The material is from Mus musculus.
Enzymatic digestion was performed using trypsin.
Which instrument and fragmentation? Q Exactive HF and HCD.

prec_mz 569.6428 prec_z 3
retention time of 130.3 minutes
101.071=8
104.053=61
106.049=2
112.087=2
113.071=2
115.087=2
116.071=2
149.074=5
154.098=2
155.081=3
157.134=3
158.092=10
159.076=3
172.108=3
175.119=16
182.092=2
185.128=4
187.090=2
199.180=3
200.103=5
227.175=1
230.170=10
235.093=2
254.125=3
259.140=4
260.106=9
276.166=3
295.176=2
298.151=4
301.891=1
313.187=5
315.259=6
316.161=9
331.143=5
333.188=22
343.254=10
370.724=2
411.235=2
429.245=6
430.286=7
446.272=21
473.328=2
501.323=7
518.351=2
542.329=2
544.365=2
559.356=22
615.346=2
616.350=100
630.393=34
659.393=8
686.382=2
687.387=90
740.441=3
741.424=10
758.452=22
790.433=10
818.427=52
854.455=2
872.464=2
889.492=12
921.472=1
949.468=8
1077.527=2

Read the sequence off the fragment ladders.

Precursor at m/z 569.6428 and 3+, hence neutral mass 1705.907 Da.

The y series is read from the C-terminus and starts from water plus a proton (19.018):
y1 175.119: +156.101 = R
y2 276.166: +101.047 = T
y3 333.188: +57.022 = G
y4 446.272: +113.084 = L/I
y5 559.356: +113.084 = L/I
y6 630.393: +71.037 = A
y7 758.452: +128.059 = Q
y8 889.492: +131.040 = M
How far from the last y ion to MH+? 817.42 = a gap (residues unknown)

b ladder (N-terminus first), start = proton (1.007):
b1 343.254: +342.247 = L/I with the terminal +229.16
b2 430.286: +87.032 = S
b3 501.323: +71.037 = A
b4 616.350: +115.027 = D
b5 687.387: +71.037 = A
b6 818.427: +131.040 = M
b7 949.468: +131.041 = M
b8 1077.527: +128.059 = Q

[TMT6plex]-ISADAMMQALLGTR, calculated mass 1705.906 Da, is the peptide that was matched. The mass differences alone cannot distinguish L from I.

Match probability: 99%
Peak labels: 101.071 (immonium Q), 104.053 (immonium M), 112.087 (immonium R-NH3), 157.134 (int(AL-CO)), 158.092 (y1-NH3), 159.076 (int(SA)), 172.108 (int(QA-CO)), 175.119 (y1), 185.128 (int(AL)), 199.180 (int(LL-CO)), 200.103 (int(QA)), 227.175 (int(LL)), 230.170 (intact tag), 259.140 (y2-NH3), 260.106 (int(MQ)), 276.166 (y2), 313.187 (int(QAL)), 315.259 (a1), 316.161 (y3-NH3), 331.143 (int(MQA)), 333.188 (y3), 343.254 (b1), 370.724 (y7-H2O++), 429.245 (y4-NH3), 430.286 (b2), 446.272 (y4), 473.328 (a3), 501.323 (b3), 542.329 (y5-NH3), 559.356 (y5), 616.350 (b4), 630.393 (y6), 659.393 (a5), 687.387 (b5), 740.441 (y7-H2O), 741.424 (y7-NH3), 758.452 (y7), 790.433 (a6), 818.427 (b6), 872.464 (y8-NH3), 889.492 (y8), 921.472 (a7), 949.468 (b7), 1077.527 (b8)